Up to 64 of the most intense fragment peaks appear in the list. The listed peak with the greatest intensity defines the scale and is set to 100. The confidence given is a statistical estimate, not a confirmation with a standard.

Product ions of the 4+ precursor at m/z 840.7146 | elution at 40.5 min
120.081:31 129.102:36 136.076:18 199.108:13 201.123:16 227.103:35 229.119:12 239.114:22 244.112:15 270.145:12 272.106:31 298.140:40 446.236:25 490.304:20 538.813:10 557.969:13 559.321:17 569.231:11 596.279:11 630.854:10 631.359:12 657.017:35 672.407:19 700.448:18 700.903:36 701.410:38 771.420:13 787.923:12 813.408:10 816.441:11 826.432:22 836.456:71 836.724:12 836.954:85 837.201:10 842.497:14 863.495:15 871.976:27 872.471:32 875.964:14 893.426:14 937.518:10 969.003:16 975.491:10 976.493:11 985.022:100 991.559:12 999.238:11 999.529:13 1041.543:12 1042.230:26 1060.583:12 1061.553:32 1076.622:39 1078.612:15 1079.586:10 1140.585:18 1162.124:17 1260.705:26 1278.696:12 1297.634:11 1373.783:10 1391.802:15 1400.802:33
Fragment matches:
mz,ion
446.24,y5
559.32,y6 +I
672.41,y7 +L
842.50,y9 +AV
1076.62,y11 +PH
538.81,y11++
1400.80,y15
700.90,y15++
787.92,y16++ +C(+71.04)
836.46,y17++ +P
557.97,y17+++
871.98,y18++ +A
985.02,y20++ +PE
657.02,y20+++
1041.54,y21++ +I
490.30,b4
700.45,b6 +PI
863.50,b7 +Y
991.56,b8 +Q
1078.61,b9 +S
1278.70,b11 +LS
1391.80,b12 +I
129.10,y1-H2O
976.49,y20-NH3++
1060.58,b9-H2O
1061.55,b9-NH3
1260.71,b11-H2O
630.85,b11-H2O++
1373.78,b12-H2O
199.11,int PE-CO
201.12,int SL
227.10,int PE
244.11,int PC(+71.04)-CO
272.11,int PC(+71.04)
298.14,int PEA
120.08,imm F
136.08,imm Y
631.36,b11-H2O++ 13C
701.41,y15++ 13C
836.95,y17++ 13C
872.47,y18++ 13C
Best candidate: KITFPIYQSLSIPEAPC(+71.04)PGGLPHAVLIGANGK [good]
PTMs: propionamide on C17; Share of listed intensity explained: 77%; Bonds covered: 16 of 31; Protein's organism: Akkermansia muciniphila

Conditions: The origin of the sample is Akkermansia muciniphila ATCC BAA-835. Experimental condition: strain: MucT (ATCC BAA-835); material: cells; medium: basal medium; treatment: vehicle control; time: 12 h. Proteolysis: trypsin. Acquired on Orbitrap Exploris 480 with HCD.